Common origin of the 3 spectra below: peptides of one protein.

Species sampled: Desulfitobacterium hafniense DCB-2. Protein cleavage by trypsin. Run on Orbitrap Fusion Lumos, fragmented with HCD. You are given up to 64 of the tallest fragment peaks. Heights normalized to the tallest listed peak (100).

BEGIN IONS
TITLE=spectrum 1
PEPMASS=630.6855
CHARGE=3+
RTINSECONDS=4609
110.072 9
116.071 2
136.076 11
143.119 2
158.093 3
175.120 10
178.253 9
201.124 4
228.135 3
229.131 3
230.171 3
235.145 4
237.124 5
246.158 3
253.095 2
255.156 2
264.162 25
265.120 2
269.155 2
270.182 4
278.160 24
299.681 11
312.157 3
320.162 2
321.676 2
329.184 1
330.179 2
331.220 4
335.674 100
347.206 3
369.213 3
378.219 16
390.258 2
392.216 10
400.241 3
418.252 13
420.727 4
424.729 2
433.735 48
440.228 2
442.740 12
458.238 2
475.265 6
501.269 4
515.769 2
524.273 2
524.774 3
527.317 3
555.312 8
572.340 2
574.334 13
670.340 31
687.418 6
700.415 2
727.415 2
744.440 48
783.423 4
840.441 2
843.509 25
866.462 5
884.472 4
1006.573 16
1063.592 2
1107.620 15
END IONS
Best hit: (+229.16)-TSHDITYVGIVQTAR
Certainty: firm
Competing matches: none
Identified fragments: Imm-H at 110.072, Imm-Y at 136.076, y(1)-NH3 at 158.093, y(1) at 175.120, int VQ at 228.135, y(2)-NH3 at 229.131, cleaved tag at 230.171, int TY-CO at 237.124, y(2) at 246.158, int HD at 253.095, int TY at 265.120, b(3)-H2O^2 at 269.155, int VGI at 270.182, b(3)^2 at 278.160, int YVG at 320.162, int VQT at 329.184, y(3)-NH3 at 330.179, b(1) at 331.220, b(4)^2 at 335.674, y(3) at 347.206, a(2) at 390.258, b(5)^2 at 392.216, b(2)-H2O at 400.241, b(2) at 418.252, b(6)-H2O^2 at 433.735, b(6)^2 at 442.740, y(4)-NH3 at 458.238, y(4) at 475.265, b(7)^2 at 524.273, a(3) at 527.317, b(3) at 555.312, y(5) at 574.334, b(4) at 670.340, y(6) at 687.418, y(7)-NH3 at 727.415, y(7) at 744.440, b(5) at 783.423, y(8) at 843.509, b(6)-H2O at 866.462, b(6) at 884.472, y(9) at 1006.573, y(10) at 1107.620

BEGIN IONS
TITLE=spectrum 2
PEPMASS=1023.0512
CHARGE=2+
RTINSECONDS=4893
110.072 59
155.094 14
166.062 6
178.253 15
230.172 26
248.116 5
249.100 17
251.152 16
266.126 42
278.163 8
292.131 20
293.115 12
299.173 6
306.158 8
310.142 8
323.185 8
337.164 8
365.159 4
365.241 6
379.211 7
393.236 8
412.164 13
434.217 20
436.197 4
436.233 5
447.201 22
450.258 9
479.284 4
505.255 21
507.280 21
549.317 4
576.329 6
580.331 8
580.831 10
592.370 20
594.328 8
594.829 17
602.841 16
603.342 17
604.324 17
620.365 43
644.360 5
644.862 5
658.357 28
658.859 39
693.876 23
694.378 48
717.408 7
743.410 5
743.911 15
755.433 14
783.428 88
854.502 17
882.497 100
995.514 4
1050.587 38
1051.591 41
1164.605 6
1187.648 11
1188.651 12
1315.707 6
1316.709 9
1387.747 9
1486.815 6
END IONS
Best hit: (+229.16)-YGGIYVPAHQAVIHQY
Certainty: firm
Competing matches: none
Identified fragments: Imm-H at 110.072, cleaved tag at 230.172, int IH at 251.152, int HQ at 266.126, y(2)-H2O at 292.131, y(2)-NH3 at 293.115, int QAV at 299.173, int PAH at 306.158, y(2) at 310.142, int AHQ at 337.164, a(1) at 365.241, int IHQ at 379.211, b(1) at 393.236, int PAHQ at 434.217, int HQAV at 436.233, y(3) at 447.201, b(2) at 450.258, a(3) at 479.284, int PAHQA at 505.255, b(3) at 507.280, a(4) at 592.370, b(9)^2 at 594.328, int PAHQAV at 604.324, b(4) at 620.365, b(10)^2 at 658.357, b(10)^2 M+1 at 658.859, b(11)^2 at 693.876, b(12)^2 at 743.410, a(5) at 755.433, b(5) at 783.428, a(6) at 854.502, b(6) at 882.497, y(8) at 995.514, b(8) at 1050.587, b(8) M+1 at 1051.591, b(9) at 1187.648, b(9) M+1 at 1188.651, b(10) at 1315.707

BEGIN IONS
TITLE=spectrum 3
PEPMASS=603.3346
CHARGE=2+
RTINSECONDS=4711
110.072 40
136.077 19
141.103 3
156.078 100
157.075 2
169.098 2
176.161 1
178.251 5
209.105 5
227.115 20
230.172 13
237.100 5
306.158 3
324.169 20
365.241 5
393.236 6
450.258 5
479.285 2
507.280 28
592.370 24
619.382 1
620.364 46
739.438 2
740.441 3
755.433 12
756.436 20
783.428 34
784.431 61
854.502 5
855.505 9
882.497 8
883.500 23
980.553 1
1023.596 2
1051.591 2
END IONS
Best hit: (+229.16)-YGGIYVPAH
Certainty: firm
Competing matches: none
Identified fragments: Imm-H at 110.072, Imm-Y at 136.077, int PA-CO at 141.103, y(1) at 156.078, int PA at 169.098, y(2)-H2O at 209.105, y(2) at 227.115, cleaved tag at 230.172, y(3)-H2O at 306.158, y(3) at 324.169, a(1) at 365.241, b(1) at 393.236, b(2) at 450.258, a(3) at 479.285, b(3) at 507.280, a(4) at 592.370, b(4) at 620.364, a(5) at 755.433, b(5) at 783.428, a(6) at 854.502, b(6) at 882.497

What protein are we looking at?
Aconitate hydratase domain protein (Dhaf_1133, B8FZW9).

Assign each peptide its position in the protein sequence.
TSHDITYVGIVQTAR (80-94), YGGIYVPAH (136-144), YGGIYVPAHQAVIHQY (136-151).

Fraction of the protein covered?
The sequence coverage is 31 of 783 residues, equal to 4%.